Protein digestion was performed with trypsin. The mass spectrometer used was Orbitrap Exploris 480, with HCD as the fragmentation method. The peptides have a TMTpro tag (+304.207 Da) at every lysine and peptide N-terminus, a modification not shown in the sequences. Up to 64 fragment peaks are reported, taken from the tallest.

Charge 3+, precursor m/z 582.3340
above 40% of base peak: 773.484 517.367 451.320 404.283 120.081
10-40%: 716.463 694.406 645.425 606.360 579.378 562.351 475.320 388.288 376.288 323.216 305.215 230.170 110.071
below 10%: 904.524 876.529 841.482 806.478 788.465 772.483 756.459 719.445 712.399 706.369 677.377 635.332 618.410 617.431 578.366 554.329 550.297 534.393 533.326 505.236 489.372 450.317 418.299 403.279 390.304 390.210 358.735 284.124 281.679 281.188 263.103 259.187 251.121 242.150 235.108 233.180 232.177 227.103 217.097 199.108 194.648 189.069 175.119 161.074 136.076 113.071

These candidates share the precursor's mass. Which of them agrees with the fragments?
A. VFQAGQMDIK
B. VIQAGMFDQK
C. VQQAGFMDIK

Selected: B, VIQAGMFDQK.

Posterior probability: 0.99
Peak assignments:
immonium F: 120.081
internal GM-CO: 161.074
internal GM: 189.069
internal FD-CO: 235.108
internal IQ: 242.150
internal FD: 263.103
y2-NH3++: 281.679
intact tag: 305.215
a1: 376.288
b1: 404.283
y1: 451.320
a2: 489.372
b2: 517.367
y2-NH3: 562.351
y2: 579.378
a3: 617.431
b3: 645.425
y3-NH3: 677.377
y3: 694.406
b4: 716.463
b5-NH3: 756.459
b5: 773.484
y4: 841.482
a6: 876.529
b6: 904.524